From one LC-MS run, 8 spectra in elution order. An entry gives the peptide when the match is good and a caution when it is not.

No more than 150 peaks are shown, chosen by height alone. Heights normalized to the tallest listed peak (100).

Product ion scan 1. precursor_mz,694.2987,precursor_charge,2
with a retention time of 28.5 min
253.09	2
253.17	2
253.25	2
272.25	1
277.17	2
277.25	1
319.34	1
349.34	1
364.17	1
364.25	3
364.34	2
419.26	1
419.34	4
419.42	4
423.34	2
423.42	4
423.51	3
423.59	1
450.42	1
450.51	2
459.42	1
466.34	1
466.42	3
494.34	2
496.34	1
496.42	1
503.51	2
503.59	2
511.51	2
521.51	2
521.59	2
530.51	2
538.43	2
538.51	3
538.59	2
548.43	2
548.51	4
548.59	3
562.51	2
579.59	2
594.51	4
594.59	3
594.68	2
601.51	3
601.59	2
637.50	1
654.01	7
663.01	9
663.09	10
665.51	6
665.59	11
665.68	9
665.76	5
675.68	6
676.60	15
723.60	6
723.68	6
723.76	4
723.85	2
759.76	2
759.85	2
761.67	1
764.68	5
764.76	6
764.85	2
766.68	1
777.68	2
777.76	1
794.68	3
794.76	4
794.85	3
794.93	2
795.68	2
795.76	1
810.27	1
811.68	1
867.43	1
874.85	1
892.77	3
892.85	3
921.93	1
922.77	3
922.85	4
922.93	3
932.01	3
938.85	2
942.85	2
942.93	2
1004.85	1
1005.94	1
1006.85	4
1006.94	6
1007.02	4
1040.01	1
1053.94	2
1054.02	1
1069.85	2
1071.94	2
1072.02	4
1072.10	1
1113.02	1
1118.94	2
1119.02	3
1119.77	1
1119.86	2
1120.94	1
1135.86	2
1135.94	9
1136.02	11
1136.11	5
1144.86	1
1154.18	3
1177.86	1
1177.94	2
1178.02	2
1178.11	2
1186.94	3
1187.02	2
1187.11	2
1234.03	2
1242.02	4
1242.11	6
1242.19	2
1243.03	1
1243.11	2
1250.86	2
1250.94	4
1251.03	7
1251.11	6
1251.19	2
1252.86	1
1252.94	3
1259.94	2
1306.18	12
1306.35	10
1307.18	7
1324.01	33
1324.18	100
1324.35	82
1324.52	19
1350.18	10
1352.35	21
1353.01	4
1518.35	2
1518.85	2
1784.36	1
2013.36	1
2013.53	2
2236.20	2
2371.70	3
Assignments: none
Candidate sequences: not identified

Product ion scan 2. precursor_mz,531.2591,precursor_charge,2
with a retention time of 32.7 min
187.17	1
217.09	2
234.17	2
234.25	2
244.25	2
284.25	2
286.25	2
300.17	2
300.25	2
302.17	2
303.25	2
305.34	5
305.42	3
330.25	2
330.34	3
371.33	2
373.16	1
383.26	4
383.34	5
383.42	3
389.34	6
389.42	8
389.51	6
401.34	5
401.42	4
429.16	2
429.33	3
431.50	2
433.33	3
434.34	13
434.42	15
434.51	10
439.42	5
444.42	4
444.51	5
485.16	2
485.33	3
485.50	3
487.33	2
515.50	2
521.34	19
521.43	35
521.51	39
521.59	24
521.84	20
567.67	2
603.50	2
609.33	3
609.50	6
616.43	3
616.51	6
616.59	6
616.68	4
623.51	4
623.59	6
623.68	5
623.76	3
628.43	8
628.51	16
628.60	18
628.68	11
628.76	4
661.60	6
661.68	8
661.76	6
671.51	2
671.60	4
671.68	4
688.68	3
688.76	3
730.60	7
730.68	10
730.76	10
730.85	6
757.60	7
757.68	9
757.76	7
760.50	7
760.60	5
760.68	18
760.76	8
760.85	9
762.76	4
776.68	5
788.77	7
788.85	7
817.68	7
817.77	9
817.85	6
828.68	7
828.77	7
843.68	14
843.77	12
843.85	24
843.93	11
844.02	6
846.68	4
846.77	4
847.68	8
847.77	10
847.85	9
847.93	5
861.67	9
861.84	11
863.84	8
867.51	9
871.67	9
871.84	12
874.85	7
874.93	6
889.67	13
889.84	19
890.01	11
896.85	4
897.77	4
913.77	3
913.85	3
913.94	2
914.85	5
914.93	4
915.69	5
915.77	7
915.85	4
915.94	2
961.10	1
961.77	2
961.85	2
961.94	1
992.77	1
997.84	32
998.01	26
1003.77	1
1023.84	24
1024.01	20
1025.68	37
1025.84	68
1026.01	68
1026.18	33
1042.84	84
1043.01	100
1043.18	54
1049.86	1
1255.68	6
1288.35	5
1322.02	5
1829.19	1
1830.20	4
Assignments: 234.25: y2, 300.25: b3, 305.34: y3, 383.34: b4-H2O, 401.34: b4, 434.42: y4, 628.60: b6, 661.60: y6, 757.68: b7, 828.68: b8, 846.68: y8-NH3, 915.77: b9
Candidate sequences:
1. [-17.0265]-QSTTNLEASK (uncertain, 50%)

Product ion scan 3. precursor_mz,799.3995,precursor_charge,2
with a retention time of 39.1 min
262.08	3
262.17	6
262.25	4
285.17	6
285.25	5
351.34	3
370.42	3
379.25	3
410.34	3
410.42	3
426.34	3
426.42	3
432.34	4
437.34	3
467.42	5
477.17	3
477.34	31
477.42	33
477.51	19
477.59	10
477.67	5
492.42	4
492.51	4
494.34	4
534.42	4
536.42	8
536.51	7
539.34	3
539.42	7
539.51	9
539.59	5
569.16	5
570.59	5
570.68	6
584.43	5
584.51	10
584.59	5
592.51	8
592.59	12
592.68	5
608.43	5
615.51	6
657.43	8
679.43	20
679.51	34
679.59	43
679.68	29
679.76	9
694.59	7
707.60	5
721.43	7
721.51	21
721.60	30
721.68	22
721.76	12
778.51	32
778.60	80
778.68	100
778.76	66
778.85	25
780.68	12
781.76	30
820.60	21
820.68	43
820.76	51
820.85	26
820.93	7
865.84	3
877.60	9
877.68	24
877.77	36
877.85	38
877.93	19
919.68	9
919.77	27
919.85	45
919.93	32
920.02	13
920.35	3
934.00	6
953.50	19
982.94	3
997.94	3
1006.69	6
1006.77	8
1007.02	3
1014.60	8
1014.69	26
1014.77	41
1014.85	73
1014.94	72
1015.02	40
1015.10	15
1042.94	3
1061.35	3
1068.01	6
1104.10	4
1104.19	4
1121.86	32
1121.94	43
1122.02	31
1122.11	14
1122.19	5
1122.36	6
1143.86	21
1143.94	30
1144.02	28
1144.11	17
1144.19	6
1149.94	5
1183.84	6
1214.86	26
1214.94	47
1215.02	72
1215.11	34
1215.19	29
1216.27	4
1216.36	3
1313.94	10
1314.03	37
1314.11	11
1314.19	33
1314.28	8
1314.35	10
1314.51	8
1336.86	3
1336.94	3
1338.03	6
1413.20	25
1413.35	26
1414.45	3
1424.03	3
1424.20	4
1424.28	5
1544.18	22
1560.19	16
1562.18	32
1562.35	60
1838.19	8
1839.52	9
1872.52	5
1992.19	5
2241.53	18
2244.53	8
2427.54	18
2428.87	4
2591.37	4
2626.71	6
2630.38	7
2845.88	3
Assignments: none
Candidate sequences: no reliable match

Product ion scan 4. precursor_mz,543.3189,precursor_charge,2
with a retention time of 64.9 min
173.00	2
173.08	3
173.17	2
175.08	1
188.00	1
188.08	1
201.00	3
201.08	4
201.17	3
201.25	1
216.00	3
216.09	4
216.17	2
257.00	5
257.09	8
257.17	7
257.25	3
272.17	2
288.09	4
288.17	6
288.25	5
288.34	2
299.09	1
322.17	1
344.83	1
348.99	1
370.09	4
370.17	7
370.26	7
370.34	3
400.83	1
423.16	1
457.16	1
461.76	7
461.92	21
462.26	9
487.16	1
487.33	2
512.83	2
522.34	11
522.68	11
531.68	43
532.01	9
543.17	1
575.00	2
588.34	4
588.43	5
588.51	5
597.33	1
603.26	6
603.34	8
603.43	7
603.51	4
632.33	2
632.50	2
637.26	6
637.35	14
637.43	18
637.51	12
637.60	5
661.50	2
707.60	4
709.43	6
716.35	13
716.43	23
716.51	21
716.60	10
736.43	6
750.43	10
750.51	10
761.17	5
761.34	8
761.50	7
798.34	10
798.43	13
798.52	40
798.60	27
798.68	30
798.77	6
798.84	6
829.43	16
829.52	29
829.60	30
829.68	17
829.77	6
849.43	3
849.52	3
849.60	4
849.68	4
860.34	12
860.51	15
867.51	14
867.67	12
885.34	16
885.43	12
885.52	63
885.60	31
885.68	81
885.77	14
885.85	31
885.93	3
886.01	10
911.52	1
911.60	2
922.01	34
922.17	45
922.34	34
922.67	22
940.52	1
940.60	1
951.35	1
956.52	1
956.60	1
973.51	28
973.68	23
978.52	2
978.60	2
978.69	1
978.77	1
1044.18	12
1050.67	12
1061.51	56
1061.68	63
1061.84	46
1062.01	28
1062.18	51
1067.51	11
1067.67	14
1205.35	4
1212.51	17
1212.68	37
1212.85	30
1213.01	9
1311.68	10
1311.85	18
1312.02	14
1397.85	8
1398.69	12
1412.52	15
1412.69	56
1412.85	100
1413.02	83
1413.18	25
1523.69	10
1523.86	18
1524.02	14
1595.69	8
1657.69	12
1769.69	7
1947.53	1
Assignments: none
Candidate sequences: unassigned

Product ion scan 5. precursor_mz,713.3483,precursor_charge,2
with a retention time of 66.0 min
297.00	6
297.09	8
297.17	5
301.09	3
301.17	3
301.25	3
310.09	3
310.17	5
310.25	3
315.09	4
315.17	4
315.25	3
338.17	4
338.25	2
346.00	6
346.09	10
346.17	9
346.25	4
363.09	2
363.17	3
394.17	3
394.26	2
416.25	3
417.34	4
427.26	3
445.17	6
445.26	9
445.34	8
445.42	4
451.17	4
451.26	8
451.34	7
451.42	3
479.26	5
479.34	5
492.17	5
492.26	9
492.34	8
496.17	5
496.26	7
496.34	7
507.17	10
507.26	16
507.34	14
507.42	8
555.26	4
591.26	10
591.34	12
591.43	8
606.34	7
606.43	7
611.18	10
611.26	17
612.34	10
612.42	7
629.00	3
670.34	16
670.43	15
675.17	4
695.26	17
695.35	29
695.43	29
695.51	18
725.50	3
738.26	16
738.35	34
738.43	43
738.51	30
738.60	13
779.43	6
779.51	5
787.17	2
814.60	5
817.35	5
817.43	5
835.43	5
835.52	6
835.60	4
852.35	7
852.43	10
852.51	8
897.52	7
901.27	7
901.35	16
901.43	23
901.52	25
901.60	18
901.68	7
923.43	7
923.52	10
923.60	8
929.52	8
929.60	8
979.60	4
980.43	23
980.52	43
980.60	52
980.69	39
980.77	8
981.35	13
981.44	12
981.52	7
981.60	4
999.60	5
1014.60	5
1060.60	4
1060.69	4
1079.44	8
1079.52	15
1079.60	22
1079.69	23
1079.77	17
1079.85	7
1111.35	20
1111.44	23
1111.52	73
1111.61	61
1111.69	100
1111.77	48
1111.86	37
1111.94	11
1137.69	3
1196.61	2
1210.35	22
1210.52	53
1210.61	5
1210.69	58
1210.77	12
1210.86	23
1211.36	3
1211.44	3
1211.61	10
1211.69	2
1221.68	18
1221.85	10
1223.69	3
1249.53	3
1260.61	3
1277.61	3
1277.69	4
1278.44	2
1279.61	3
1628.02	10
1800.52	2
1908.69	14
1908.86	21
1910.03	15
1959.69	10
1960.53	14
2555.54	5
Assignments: 297.09: b3-H2O, 315.17: b3, 346.09: y3-NH3, 363.17: y3, 394.17: b4-H2O, 451.26: y7++, 492.26: y4, 507.26: b5-H2O, 591.34: y5, 670.34: b6-H2O, 738.43: y6, 817.43: b7-H2O, 835.52: b7, 901.52: y7, 1014.60: y8, 1111.69: y9, 1221.68: y10-H2O
Candidate sequences:
1. EGQPLYFVETDK (probable, 90%)
Matched intensity: 16%
Bonds covered: 7 of 11

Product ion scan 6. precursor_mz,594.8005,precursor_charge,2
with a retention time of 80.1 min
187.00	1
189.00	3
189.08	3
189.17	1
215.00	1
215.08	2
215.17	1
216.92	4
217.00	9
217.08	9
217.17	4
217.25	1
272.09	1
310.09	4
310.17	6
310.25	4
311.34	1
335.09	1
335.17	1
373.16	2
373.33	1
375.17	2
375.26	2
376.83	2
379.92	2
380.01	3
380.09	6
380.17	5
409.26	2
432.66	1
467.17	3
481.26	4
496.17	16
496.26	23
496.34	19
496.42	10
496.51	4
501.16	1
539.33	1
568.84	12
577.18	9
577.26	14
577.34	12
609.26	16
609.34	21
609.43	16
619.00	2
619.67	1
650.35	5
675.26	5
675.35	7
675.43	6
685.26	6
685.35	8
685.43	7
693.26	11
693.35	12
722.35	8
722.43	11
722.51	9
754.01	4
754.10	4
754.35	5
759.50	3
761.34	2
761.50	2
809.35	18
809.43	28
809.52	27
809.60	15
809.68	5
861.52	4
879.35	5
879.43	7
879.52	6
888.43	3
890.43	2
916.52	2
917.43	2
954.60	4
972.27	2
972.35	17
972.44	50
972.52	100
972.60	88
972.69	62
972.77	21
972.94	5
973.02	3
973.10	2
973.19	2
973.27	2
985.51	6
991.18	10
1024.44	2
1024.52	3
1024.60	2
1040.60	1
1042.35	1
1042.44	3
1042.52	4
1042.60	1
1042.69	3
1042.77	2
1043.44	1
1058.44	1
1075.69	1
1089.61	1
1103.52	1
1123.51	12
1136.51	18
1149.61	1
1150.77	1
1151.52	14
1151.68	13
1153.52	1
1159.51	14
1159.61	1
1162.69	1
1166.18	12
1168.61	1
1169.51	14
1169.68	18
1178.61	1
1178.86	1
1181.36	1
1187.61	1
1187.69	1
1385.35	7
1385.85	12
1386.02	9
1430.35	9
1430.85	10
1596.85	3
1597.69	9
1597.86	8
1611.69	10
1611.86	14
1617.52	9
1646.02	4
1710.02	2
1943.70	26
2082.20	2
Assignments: none
Candidate sequences: unidentified

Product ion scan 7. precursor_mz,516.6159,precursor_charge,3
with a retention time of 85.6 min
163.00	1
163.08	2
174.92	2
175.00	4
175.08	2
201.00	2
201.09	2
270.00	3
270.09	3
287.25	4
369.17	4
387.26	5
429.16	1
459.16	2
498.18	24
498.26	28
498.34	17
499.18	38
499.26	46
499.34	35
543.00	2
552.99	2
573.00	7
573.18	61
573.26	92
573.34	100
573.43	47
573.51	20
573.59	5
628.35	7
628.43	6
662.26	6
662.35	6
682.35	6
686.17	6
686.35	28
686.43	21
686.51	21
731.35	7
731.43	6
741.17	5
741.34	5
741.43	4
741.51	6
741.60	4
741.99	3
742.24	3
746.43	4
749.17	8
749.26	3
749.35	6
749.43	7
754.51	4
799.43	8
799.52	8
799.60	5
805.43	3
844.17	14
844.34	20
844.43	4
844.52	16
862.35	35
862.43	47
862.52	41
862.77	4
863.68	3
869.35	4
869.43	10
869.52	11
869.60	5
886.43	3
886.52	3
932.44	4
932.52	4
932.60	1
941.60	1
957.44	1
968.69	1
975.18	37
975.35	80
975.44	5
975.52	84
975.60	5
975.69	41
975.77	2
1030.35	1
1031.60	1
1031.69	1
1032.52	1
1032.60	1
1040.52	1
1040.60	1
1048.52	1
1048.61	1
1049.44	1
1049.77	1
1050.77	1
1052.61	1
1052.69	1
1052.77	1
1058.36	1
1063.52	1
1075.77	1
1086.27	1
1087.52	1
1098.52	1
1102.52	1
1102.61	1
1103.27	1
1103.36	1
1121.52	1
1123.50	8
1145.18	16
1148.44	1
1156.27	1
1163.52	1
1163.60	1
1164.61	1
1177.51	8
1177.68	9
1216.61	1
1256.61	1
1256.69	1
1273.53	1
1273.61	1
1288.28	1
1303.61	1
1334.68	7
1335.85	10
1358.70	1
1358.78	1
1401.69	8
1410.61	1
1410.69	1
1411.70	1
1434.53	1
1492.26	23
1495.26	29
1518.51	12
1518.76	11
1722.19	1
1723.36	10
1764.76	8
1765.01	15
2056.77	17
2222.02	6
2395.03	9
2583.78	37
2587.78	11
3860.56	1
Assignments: 287.25: y5++, 499.26: b5, 573.34: y5, 662.26: b6, 686.35: y6, 731.35: b7-H2O, 749.17: b7, 799.43: y7, 844.34: b8-H2O, 862.43: b8, 869.52: y8-NH3, 886.43: y8, 975.52: b9, 1177.68: y10, 1401.69: b13
Candidate sequences:
1. AGEIQYSLLPSLEK (probable, 95%)
Matched intensity: 26%
Bonds covered: 7 of 13

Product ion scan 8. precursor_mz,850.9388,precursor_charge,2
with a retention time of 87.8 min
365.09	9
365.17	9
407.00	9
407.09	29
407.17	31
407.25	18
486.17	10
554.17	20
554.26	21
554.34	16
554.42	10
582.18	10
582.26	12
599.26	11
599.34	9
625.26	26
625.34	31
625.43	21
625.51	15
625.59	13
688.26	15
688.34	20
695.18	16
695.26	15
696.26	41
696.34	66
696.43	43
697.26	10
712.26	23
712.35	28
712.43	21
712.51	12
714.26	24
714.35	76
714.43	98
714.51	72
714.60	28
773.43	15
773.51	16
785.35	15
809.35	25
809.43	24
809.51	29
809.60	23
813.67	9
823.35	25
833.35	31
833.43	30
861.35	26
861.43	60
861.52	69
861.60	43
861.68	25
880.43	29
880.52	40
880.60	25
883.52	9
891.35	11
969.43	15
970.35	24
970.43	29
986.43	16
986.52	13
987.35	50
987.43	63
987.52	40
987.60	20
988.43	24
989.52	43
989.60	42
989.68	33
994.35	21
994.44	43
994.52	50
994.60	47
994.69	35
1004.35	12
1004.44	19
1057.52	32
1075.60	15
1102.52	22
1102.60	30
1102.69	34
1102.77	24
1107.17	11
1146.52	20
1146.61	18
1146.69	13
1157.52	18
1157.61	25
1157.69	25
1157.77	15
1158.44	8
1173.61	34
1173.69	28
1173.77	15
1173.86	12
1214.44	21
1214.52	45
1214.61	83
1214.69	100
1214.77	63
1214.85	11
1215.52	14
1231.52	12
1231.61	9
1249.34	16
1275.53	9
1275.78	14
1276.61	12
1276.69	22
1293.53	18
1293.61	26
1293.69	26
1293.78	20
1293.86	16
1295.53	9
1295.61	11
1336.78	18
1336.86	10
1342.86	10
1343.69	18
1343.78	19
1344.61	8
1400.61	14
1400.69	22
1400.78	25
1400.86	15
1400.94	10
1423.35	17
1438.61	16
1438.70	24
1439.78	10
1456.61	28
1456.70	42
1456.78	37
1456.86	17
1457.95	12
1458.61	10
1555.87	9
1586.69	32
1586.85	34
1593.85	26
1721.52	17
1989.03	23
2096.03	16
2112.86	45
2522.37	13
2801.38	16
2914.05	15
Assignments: 365.09: b3, 582.26: b5-NH3, 599.26: b5, 695.26: b6-NH3, 712.35: b6, 714.43: y7, 823.35: b7-NH3, 861.52: y8, 969.43: b8-H2O, 970.43: b8-NH3, 987.43: b8, 989.52: y9, 1102.69: y10, 1173.61: y11, 1336.78: y12, 1438.70: b13-NH3, 1439.78: b13-NH3 isotope
Candidate sequences:
1. SNYYALQFPGSNLVK (probable, 90%)
Matched intensity: 14%
Bonds covered: 6 of 14

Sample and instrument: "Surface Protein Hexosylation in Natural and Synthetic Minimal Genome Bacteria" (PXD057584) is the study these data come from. The study covers Mycoplasmoides genitalium G37 and Mycoplasma mycoides subsp. capri str. GM12. Experimental condition: strain: JCVI-Syn3A; material: membrane-enriched cell fraction; genotype: synthetic minimal genome; medium: SP4 medium with 3 mg/mL maltose; time: stationary phase; extract: trypsin/Lys-C digest, C18 cleanup. Proteins were cut into peptides with trypsin. The spectra were recorded on LTQ Orbitrap Velos Pro. Fragment m/z values are accurate only to about 0.5.